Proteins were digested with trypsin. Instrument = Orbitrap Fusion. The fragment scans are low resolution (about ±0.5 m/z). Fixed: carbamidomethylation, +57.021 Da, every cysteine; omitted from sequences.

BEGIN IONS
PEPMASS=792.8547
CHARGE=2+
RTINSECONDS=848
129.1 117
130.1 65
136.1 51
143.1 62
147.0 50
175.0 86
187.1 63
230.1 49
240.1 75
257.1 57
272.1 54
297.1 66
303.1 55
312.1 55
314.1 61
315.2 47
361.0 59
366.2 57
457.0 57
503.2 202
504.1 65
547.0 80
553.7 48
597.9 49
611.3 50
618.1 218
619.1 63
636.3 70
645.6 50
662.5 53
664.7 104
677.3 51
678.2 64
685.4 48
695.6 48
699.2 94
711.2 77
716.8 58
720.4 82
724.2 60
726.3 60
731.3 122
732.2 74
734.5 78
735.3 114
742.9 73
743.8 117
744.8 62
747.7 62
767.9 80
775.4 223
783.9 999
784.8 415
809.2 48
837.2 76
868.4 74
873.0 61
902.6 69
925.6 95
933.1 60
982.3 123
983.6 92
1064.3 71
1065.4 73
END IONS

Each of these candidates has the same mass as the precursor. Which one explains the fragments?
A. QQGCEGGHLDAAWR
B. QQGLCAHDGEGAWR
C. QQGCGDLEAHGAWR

It's A: QQGCEGGHLDAAWR. Tally of matched b and y ions: 13 for A, 7 for B and 6 for C.

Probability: 0.99
Peak assignments: 175.0 y1, 240.1 b2-NH3, 257.1 b2, 297.1 b3-NH3, 314.1 b3, 361.0 y2, 457.0 b4-NH3, 503.2 y4, 504.1 y4 13C, 618.1 y5, 619.1 y5 13C, 636.3 y11 2+, 664.7 y12 2+, 699.2 b7-H2O, 731.3 y6, 732.2 y6 13C, 783.9 prec-H2O 2+, 837.2 b8-NH3, 868.4 y7, 925.6 y8, 982.3 y9, 1064.3 b10-H2O, 1065.4 b10-NH3